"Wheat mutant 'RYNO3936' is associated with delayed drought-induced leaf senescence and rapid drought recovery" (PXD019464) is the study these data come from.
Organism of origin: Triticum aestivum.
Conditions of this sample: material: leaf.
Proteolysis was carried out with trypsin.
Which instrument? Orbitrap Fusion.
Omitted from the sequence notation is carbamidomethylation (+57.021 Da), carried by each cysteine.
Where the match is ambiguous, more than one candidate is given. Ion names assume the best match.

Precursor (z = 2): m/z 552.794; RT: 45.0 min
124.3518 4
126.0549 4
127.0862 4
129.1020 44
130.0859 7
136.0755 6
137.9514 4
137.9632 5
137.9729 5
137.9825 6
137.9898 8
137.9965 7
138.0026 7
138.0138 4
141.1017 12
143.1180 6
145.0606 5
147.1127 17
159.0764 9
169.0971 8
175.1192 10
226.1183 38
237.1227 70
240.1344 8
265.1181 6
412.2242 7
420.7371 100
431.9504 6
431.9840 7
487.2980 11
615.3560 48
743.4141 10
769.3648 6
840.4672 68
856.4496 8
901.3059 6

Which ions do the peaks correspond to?
y1 = 175.1192; y5 = 487.2980; y6 = 615.3560; y7 = 743.4141; y8 = 840.4672; y8 2+ = 420.7371; b2 = 265.1181; y8-NH3 2+ = 412.2242; a2 = 237.1227; internal PQ = 226.1183; imm(Y) = 136.0755

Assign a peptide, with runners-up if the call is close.
TYPQQAGAIR
Estimated probability: 0.99

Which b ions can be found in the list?
b2.